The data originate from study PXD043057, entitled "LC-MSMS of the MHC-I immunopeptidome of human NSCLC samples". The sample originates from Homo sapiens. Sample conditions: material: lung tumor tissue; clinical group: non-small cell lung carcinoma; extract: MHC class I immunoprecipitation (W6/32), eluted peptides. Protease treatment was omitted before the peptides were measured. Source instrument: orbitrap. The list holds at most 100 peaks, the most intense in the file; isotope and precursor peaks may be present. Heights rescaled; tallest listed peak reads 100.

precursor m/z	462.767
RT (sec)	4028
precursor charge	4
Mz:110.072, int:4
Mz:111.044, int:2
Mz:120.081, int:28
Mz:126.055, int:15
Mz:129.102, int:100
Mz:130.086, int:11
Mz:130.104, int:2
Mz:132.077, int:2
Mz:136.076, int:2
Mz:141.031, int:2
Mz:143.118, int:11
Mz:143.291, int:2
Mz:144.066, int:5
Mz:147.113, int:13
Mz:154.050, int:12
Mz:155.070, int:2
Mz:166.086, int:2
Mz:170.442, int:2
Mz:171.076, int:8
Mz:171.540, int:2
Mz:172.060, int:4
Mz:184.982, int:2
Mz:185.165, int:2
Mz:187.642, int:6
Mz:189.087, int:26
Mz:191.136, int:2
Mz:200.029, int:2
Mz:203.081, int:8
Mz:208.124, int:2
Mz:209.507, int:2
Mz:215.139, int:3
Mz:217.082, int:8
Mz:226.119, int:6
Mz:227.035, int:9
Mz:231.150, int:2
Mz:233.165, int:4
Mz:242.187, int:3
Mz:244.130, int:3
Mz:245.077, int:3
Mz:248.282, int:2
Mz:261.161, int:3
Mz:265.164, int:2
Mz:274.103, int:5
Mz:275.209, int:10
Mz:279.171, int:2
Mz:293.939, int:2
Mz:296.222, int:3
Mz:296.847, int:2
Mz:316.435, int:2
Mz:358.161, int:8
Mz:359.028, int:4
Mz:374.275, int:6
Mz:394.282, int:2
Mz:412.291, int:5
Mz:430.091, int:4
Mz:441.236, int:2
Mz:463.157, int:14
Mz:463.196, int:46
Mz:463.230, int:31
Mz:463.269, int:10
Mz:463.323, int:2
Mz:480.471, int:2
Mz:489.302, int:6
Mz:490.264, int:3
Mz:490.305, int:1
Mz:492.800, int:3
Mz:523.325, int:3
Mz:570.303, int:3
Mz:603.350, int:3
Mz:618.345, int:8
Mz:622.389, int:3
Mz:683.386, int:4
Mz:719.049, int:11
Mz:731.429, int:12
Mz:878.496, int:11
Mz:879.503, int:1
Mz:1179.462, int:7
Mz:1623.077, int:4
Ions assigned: 147.113 y1 +K; 275.209 y2 +K; 374.275 y3 +V; 187.642 y3^2; 489.302 y4 +D; 618.345 y5 +E; 731.429 y6 +L; 878.496 y7 +F; 217.082 b2 +SE; 274.103 b3 +G; 129.102 y1-H2O; 130.086 y1-NH3; 189.087 a2; 358.161 LED internal; 412.291 GLKL internal; 490.264 VDKF internal; 120.081 imm F; 130.104 y1-H2O+i; 490.305 y4+i; 879.503 y7+i
Peptide: SEGLKLVDKFLEDVKK
Assignment confidence: 0.99
PTMs: none | Calculated mass: 1847.0404 Da | Cleavages seen: 9 of 15 | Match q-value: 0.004 | Protein: Alpha-1-antitrypsin (SERPINA1, P01009) | Protein positions: 145-160 | Organism: Homo sapiens | Order not shown by the fragments: S1-E2, L4-K9